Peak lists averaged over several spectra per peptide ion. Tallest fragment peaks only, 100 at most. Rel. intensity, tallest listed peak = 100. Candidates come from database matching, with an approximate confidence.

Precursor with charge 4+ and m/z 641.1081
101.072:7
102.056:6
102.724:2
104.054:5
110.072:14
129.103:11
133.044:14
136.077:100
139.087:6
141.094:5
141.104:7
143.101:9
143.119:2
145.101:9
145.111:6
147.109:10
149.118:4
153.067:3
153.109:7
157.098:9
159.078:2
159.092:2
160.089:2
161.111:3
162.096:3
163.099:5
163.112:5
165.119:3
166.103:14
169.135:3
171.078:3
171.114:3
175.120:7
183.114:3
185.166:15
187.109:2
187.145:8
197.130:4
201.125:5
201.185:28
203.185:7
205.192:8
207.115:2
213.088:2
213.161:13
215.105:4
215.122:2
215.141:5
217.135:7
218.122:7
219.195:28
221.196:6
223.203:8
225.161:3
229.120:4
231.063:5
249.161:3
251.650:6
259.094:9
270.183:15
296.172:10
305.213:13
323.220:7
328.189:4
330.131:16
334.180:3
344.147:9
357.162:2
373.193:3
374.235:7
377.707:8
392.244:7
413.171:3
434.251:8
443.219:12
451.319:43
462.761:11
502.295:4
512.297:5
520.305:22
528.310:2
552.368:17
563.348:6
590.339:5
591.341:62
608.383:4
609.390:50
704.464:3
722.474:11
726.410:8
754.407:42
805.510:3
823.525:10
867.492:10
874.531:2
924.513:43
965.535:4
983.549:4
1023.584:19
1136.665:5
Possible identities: {"(itraq8)-SQAYLGVLVDDLC(cam)TLGTK(itraq8)": "99%"}
Modified residues: an iTRAQ 8-plex tag on the N-terminus, carbamidomethylation on C13 and an iTRAQ 8-plex tag on K18
Formula: C99[13C]14H189N27[15N]2O35S
Matched intensity: 65%
Bonds covered: 14 of 17
Protein match: tRNA uridine 5-carboxymethylaminomethyl modification enzyme MnmG (mnmG, P0A6U3)
Protein positions: 406-423
Matched peaks:
| m/z | ion |
|---|---|
| 136.077 | imm. Y |
| 591.341 | b(3) |
| 609.390 | y(3) |
| 924.513 | b(6) |
| 451.319 | y(1) |
| 754.407 | b(4) |
| 520.305 | b(2) |
| 1023.584 | b(7) |
| 552.368 | y(2) |
| 330.131 | internal-VDD |
| 185.166 | internal-VL-CO |
| 270.183 | internal-LGV |
| 133.044 | imm. C(cam) |
| 213.161 | internal-VL |
| 305.213 | whole tag |
| 443.219 | internal-LVDD |
| 129.103 | internal-GV-CO |
| 722.474 | y(4) |
| 867.492 | b(5) |
| 823.525 | y(5) |
| 157.098 | internal-GV |
| 344.147 | internal-DDL |
| 726.410 | a(4) |
| 187.145 | internal-TL-CO |
| 101.072 | imm. Q |
| 392.244 | b(1) |
| 563.348 | a(3) |
| 201.125 | internal-DL-CO |
| 215.141 | internal-TL |
| 1136.665 | b(8) |
| 231.063 | internal-DD |
| 197.130 | internal-TL-H2O |
| 215.105 | internal-VD |
| 328.189 | internal-LVD |
| 983.549 | y(6) |
| 502.295 | b(2)-H2O |
| 965.535 | y(6)-H2O |
| 229.120 | internal-DL |
| 805.510 | y(5)-H2O |
| 704.464 | y(4)-H2O |
| 171.114 | internal-LG |
| 334.180 | internal-YLG |
| 159.078 | internal-GT |
| 143.119 | internal-LG-CO |
| 187.109 | internal-VD-CO |

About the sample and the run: Organism: Escherichia coli. Fragmentation technique: HCD.